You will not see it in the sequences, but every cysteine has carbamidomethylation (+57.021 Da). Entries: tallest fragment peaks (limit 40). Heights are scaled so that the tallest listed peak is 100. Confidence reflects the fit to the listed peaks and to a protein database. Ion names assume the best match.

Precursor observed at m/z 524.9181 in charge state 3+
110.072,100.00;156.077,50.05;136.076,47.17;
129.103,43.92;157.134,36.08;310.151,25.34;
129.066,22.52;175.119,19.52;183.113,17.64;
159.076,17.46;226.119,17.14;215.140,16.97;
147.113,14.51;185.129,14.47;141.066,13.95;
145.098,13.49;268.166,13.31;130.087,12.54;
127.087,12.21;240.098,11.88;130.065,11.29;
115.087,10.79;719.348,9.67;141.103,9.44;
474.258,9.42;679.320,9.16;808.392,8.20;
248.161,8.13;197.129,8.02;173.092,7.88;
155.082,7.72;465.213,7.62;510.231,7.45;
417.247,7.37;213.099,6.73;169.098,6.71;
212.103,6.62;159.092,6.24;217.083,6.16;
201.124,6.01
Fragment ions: H immonium = 110.072 | y1 = 156.077 | a2 = 157.134 | b2 = 185.129 | y2 = 213.099 | b3-H2O = 268.166 | y3 = 310.151 | y7 = 679.320
Peptide: ALTAPDTSHPNGTPGH
Certainty: 80%

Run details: Proteolysis was carried out with trypsin. Fragmentation mode: HCD.